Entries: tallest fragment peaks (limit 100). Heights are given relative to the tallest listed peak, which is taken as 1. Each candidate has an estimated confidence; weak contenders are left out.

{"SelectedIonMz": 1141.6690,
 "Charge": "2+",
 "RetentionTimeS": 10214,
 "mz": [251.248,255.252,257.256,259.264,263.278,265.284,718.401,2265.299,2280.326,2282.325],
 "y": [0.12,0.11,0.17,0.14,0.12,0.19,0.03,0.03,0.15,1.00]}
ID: [+304.2071]-ALNDSPVGLAAYILEK[+304.2071] [60%]
Peak identities:
718.401	b4
2282.325	prec

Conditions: The sample derives from Cricetulus griseus. Conditions of this sample: run type: fraction series; strain: CHO-K1 GS; material: cells; extract: tryptic peptides, high pH reversed-phase fraction; fraction: fraction 3. Protein cleavage by trypsin. Instrument of acquisition: timsTOF Pro.